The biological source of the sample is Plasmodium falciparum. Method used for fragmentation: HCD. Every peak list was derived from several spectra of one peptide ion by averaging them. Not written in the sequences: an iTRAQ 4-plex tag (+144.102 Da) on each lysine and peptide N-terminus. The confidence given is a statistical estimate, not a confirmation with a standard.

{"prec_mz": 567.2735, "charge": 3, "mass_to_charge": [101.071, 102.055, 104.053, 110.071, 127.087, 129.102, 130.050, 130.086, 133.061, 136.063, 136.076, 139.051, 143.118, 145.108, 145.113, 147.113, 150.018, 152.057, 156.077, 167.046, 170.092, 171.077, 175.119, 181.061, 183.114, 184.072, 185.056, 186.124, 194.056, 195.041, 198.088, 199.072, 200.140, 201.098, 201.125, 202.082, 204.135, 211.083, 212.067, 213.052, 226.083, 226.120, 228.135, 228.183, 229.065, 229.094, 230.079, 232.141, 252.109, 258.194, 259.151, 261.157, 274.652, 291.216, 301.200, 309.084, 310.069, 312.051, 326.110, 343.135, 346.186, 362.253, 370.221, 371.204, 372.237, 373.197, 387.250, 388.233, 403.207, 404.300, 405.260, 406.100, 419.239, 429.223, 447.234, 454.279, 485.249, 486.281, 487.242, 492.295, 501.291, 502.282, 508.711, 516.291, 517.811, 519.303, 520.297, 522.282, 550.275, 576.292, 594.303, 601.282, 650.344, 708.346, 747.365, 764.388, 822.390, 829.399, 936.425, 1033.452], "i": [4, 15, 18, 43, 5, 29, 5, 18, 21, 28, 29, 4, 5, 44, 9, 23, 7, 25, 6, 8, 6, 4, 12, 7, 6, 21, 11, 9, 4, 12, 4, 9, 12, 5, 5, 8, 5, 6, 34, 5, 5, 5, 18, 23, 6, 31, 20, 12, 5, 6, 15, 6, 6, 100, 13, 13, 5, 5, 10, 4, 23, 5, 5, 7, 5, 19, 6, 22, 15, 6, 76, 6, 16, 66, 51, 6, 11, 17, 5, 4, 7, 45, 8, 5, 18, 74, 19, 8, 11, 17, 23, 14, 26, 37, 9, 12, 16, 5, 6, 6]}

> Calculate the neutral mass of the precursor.
Evaluating 3 × (m/z − 1.00728) gives 1698.799 Da.

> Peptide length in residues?
A total of 12 residues.

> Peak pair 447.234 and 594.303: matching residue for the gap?
The difference is 147.069, which corresponds to phenylalanine (F), residue mass 147.068.

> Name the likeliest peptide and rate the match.
SNTFNNNNMNNK - confident, 99%

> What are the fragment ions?
291.216 -> y1, 405.260 -> y2, 519.303 -> y3, 650.344 -> y4, 764.388 -> y5, 232.141 -> b1, 346.186 -> b2, 447.234 -> b3, 594.303 -> b4, 708.346 -> b5, 822.390 -> b6, 936.425 -> b7, 387.250 -> y2-H2O, 388.233 -> y2-NH3, 501.291 -> y3-H2O, 747.365 -> y5-NH3, 429.223 -> b3-H2O, 576.292 -> b4-H2O, 1033.452 -> b8-NH3, 419.239 -> a3, 201.098 -> int(NN-CO), 229.094 -> int(NN), 343.135 -> int(NNN), 104.053 -> M immonium, 145.108 -> intact tag